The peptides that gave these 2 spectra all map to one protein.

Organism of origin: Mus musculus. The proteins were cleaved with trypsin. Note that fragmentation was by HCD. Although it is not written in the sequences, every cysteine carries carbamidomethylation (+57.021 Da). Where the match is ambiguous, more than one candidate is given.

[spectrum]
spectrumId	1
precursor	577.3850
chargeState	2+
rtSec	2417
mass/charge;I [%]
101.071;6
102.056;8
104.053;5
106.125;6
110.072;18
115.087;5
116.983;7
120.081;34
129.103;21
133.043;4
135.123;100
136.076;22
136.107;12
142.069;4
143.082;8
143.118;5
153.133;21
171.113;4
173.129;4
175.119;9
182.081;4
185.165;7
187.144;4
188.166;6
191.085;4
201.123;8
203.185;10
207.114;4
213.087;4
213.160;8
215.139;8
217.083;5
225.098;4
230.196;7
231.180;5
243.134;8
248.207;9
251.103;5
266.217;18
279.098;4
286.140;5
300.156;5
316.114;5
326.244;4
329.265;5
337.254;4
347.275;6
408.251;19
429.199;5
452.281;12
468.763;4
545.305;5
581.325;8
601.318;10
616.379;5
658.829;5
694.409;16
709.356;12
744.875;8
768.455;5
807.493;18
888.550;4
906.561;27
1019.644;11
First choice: K(+6)LVILEGELK(+6) (99%)
Explained peaks: Imm-E at 102.056, y1-H2O+ at 135.123, y1-NH3+ at 136.107, y1+ at 153.133, b2-H2O+ at 230.196, b2-NH3+ at 231.180, b2+ at 248.207, y2+ at 266.217, internal-LEG at 300.156, internal-EGE at 316.114, internal-LVI at 326.244, b3-H2O+ at 329.265, b3+ at 347.275, internal-LEGE at 429.199, y4+ at 452.281, y5+ at 581.325, y6+ at 694.409, y7+ at 807.493, b8+ at 888.550, y8+ at 906.561, y9+ at 1019.644

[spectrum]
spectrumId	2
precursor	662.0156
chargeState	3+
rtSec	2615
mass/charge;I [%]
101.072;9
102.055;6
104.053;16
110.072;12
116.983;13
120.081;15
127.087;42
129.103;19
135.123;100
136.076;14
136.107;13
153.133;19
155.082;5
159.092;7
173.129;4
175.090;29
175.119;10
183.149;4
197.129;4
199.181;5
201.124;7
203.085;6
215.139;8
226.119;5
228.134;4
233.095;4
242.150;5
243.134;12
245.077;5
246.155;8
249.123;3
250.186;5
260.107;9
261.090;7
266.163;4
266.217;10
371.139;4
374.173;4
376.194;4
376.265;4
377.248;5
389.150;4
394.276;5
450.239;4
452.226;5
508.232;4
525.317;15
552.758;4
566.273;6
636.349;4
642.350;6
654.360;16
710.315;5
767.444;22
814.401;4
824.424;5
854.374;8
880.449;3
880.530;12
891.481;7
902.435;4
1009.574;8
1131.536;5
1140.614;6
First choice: AMK(+6)DEEK(+6)MEILEMQLK(+6) (99%)
Explained peaks: Imm-Q at 101.072, Imm-E at 102.055, Imm-M at 104.053, y1-H2O+ at 135.123, y1-NH3+ at 136.107, y1+ at 153.133, a2+ at 175.090, b2+ at 203.085, y2+ at 266.217, internal-EMQ-H2O at 371.139, internal-MEI at 374.173, y3-H2O+ at 376.265, y3-NH3+ at 377.248, internal-EMQ at 389.150, y3+ at 394.276, b4+ at 452.226, internal-K(+6)DEE at 508.232, y4+ at 525.317, b9++ at 552.758, y5-H2O+ at 636.349, y5+ at 654.360, b6+ at 710.315, y6+ at 767.444, y13++ at 824.424, y7+ at 880.530, y14++ at 891.481, y8+ at 1009.574, y9+ at 1140.614

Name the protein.
Tropomyosin alpha-4 chain (Tpm4, Q6IRU2).

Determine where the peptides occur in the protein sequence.
AMKDEEKMEILEMQLK (98-113), KLVILEGELK (132-141).

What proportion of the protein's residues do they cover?
26 of its 248 residues (10%).